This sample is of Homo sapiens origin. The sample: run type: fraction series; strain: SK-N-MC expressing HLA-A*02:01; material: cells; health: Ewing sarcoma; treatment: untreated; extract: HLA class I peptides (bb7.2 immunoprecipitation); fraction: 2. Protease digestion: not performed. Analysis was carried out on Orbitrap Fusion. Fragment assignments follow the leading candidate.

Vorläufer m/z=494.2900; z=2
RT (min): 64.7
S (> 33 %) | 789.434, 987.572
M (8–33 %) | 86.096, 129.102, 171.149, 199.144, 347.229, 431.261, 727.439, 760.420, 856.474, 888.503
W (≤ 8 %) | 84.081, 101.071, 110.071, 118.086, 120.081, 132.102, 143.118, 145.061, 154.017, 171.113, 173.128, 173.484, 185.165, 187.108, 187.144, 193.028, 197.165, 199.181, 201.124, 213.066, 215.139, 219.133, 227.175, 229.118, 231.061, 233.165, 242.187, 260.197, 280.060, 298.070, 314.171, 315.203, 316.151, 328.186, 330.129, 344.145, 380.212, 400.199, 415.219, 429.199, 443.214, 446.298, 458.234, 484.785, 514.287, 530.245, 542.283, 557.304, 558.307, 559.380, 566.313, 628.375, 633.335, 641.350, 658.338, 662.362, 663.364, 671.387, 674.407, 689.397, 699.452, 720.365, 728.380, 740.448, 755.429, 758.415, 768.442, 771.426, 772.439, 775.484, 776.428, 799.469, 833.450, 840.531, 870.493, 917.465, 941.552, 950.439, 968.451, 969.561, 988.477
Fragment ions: 84.08 imm K-NH3; 86.10 imm L/I; 132.10 y1; 171.15 a2; 199.14 b2; 215.14 y4-NH3++; 242.19 y2-H2O; 260.20 y2; 314.17 b3; 315.20 int VSK; 328.19 int DIV; 330.13 int VDD; 344.15 int DDI; 347.23 y3; 415.22 int DIVS; 429.20 b4; 443.21 int VDDI; 446.30 y4; 514.29 a5; 542.28 b5; 559.38 y5; 641.35 b6; 674.41 y6; 728.38 b7; 771.43 y7-H2O; 789.43 y7; 856.47 b8; 870.49 y8-H2O; 888.50 y8; 987.57 p
Assignment: VVDDIVSKL
Conf.: 0.99
Formula: C44H78N10O15; Monoisotopic mass: 986.5648 Da; Mass error: +0.6 ppm; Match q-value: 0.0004